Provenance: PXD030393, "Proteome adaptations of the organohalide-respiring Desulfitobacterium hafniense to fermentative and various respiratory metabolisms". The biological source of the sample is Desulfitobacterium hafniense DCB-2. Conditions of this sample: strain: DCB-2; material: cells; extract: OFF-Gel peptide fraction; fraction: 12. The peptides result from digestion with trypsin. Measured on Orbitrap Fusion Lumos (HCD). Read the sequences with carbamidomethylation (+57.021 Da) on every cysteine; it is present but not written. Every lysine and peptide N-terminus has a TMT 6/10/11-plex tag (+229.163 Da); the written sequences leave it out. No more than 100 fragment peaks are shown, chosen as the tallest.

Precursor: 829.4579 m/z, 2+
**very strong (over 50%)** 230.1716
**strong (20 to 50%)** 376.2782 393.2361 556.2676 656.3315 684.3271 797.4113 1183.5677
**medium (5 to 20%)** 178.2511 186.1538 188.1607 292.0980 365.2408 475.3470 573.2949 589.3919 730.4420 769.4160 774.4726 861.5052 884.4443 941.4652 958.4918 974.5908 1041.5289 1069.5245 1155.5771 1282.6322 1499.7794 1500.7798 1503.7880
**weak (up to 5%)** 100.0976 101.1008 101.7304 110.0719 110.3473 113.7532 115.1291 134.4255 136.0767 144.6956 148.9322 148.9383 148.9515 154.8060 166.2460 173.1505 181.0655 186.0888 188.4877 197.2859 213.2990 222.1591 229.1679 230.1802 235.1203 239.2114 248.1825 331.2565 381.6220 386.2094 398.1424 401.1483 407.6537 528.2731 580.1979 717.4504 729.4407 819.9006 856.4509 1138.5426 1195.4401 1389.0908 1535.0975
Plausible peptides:
1. YM(diox)QLSGQNVK (90%)
Mods: dioxidation on M2 | Formula: C66[13C]8H122N16[15N]2O22S | Monoisotopic mass: 1656.8911 Da | Mass error: +6.1 ppm | Share of listed intensity explained: 73% | Bonds covered: 9 of 9 | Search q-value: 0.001 | Protein's organism: Desulfitobacterium hafniense | Stretches of unproven order: none
Fragment matches: 136.0767 [Y immonium], 186.0888 [internal-GQ], 230.1716 [intact tag], 292.0980 [internal-M(diox)Q], 365.2408 [a1], 376.2782 [y1], 393.2361 [b1], 475.3470 [y2], 528.2731 [a2], 556.2676 [b2], 589.3919 [y3], 656.3315 [a3], 684.3271 [b3], 717.4504 [y4], 769.4160 [a4], 774.4726 [y5], 797.4113 [b4], 856.4509 [a5], 861.5052 [y6], 884.4443 [b5], 941.4652 [b6], 974.5908 [y7], 1041.5289 [a7], 1069.5245 [b7], 1155.5771 [a8], 1183.5677 [b8], 1282.6322 [b9]